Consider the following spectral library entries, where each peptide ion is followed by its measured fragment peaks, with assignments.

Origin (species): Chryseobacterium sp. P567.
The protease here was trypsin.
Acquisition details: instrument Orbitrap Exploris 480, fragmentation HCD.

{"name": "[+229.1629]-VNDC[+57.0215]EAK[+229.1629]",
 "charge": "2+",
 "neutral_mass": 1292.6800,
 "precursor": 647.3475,
 "ions": [[173.150,7],[175.156,7],[188.160,6],[202.078,79],[230.170,100,"whole tag"],[301.244,31,"a1"],[329.239,33,"b1"],[346.266,4],[376.276,27,"y1"],[443.281,13,"b2"],[447.313,32,"y2"],[476.330,5],[486.324,5],[558.308,65,"b3"],[576.355,8,"y3"],[589.891,5],[601.843,3],[603.889,5],[633.411,7],[638.342,13,"parent-H2O 2+"],[638.402,4],[638.835,31,"parent-NH3 2+"],[690.345,6,"a4"],[718.333,7,"b4"],[736.385,61,"y4"],[819.384,9,"a5"],[847.381,29,"b5"],[851.412,15,"y5"],[890.423,4,"a6"],[918.417,17,"b6"],[936.427,12],[948.427,6,"y6-NH3"],[965.455,53,"y6"],[1064.522,24],[1118.538,8],[1119.542,13],[1121.547,12],[1135.562,31],[1136.560,69],[1138.570,69]]}
ID confidence: 99%

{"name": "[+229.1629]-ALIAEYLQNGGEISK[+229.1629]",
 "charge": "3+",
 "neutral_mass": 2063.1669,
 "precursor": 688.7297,
 "ions": [[136.076,67,"imm. Y"],[172.072,6,"NG internal"],[201.087,3,"AE internal"],[202.078,7],[226.082,4,"GGE-H2O internal"],[229.093,3,"NGG internal"],[230.170,15,"whole tag"],[242.150,5,"LQ internal"],[243.109,4,"QN internal"],[244.093,3,"GGE internal"],[249.159,3],[283.104,3],[295.104,4],[301.207,6,"b1"],[323.099,3],[340.126,4],[358.136,5,"NGGE internal"],[364.232,4],[376.276,22,"y1"],[414.291,15,"b2"],[463.308,72,"y2"],[527.375,25,"b3"],[576.392,42,"y3"],[598.413,26,"b4"],[651.867,3],[652.369,4],[699.461,8,"a5"],[705.435,10,"y4"],[727.455,100,"b5"],[762.456,13,"y5"],[819.476,21,"y6"],[862.522,9,"a6"],[872.505,3,"b6-H2O"],[890.517,61,"b6"],[916.494,5,"y7-NH3"],[933.520,16,"y7"],[1003.603,19,"b7"],[1044.552,7,"y8-NH3"],[1061.578,4,"y8"],[1131.660,5,"b8"]]}
ID confidence: 99%

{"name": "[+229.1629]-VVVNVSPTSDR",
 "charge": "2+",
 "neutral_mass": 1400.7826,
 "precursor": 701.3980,
 "ions": [[155.081,7],[158.092,10,"y1-NH3"],[173.149,6],[175.119,100,"y1"],[202.077,41],[230.170,93,"whole tag"],[301.243,50,"a1"],[329.238,90,"b1"],[360.151,7,"y3-NH3"],[376.275,8],[400.312,10,"a2"],[401.166,9,"PTSD internal"],[428.306,60,"b2"],[499.380,6,"a3"],[515.245,7],[527.375,35,"b3"],[558.251,25,"y5-NH3"],[570.307,6],[575.277,21,"y5"],[641.417,55,"b4"],[645.282,11,"y6-NH3"],[662.309,23,"y6"],[679.386,15],[686.392,8],[692.394,27,"parent-H2O 2+"],[692.887,16,"parent-NH3 2+"],[712.492,9,"a5"],[740.485,40,"b5"],[761.378,12,"y7"],[809.507,7,"b6-H2O"],[827.516,55,"b6"],[858.395,7,"y8-NH3"],[875.419,35,"y8"],[974.488,57,"y9"],[1073.556,87,"y10"],[1172.623,25],[1227.672,28,"b10"],[1229.662,7],[1243.659,25],[1244.661,65]]}
ID confidence: 99%